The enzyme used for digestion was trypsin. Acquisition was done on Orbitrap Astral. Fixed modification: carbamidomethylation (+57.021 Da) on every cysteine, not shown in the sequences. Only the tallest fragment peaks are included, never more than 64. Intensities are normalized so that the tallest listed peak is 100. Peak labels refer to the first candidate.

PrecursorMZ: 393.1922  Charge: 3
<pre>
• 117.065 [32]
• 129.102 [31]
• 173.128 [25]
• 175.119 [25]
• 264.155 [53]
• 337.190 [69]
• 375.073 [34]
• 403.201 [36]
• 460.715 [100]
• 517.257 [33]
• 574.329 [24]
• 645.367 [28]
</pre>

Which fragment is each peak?
175.119 (y1 +R), 574.329 (y5), 645.367 (y6 +A), 403.201 (y7²⁺ +C), 460.715 (y8²⁺ +D), 517.257 (y9²⁺ +L), 117.065 (a2)

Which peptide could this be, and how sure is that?
GSLDCAGVKDR, probability 0.99

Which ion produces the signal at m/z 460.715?
m/z 460.715 is labelled y8²⁺, which refers to the last 8 residues (DCAGVKDR), charge 2+.